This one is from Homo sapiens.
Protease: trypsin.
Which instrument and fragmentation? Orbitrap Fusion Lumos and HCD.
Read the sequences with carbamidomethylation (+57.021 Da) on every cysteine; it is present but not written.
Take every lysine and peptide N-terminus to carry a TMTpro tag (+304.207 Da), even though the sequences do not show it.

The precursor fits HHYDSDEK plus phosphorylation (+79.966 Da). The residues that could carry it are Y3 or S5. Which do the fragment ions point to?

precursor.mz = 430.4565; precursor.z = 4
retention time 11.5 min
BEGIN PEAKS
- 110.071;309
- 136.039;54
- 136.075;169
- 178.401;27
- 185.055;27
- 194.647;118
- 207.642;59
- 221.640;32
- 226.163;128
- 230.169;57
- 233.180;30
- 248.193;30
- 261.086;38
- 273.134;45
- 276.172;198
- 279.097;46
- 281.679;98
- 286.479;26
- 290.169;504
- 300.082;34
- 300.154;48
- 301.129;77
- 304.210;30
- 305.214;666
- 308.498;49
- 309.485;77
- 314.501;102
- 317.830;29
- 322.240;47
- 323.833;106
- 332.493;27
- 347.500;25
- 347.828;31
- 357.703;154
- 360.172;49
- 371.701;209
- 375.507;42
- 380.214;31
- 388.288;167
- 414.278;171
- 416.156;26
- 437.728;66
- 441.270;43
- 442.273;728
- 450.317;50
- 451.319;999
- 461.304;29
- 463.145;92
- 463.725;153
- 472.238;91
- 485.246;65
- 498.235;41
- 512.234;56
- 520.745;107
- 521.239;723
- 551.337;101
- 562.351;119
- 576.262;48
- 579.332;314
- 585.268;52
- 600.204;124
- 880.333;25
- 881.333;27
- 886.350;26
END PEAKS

The assignment to S5 agrees with b4+++ at 286.479 and b3++ at 371.701, while the assignment to Y3 does not. The site is S5: HHYDS(ph)DEK.

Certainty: 99%
Matched peaks:
- immonium H, 110.071
- immonium Y, 136.075
- b1++, 221.640
- y1++, 226.163
- int. HY-CO, 273.134
- int. YD, 279.097
- y2-H2O++, 281.679
- b4+++, 286.479
- b2++, 290.169
- int. HY, 301.129
- tag ion, 305.214
- b3++, 371.701
- a1, 414.278
- int. HYD, 416.156
- b1, 442.273
- y1, 451.319
- b5-H3PO4++, 463.725
- b6-H3PO4++, 521.239
- a2, 551.337
- y2-H2O, 562.351
- b2, 579.332